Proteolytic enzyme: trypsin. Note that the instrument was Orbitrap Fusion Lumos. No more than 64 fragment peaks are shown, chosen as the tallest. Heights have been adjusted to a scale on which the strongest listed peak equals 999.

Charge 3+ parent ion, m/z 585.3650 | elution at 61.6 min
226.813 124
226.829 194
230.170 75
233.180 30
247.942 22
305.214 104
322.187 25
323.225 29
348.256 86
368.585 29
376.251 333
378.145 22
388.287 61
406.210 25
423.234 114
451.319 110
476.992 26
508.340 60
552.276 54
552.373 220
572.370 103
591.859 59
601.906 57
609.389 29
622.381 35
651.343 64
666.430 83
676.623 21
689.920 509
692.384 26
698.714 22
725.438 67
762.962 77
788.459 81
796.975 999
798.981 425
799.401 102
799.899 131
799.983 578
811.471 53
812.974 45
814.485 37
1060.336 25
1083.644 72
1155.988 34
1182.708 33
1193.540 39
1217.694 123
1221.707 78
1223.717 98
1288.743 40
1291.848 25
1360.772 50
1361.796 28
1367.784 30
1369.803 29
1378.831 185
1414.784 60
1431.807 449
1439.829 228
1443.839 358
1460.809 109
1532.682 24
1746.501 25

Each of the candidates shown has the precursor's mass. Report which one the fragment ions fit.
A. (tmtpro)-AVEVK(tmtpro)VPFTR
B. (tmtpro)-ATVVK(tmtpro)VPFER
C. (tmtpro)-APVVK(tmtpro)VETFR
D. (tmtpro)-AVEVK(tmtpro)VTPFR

Candidate C. A count of matched b and y ions gives 5 for A, 3 for B, 14 for C and 4 for D.

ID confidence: secure, 99%
Assigned peaks:
322.187 y2
423.234 y3
552.276 y4
651.343 y5
1083.644 y6
1182.708 y7
591.859 y7++
1378.831 y9
689.920 y9++
376.251 b1
572.370 b3
552.373 b5++
601.906 b6++
666.430 b7++
406.210 y3-NH3
1361.796 y9-NH3
348.256 a1
305.214 tag ion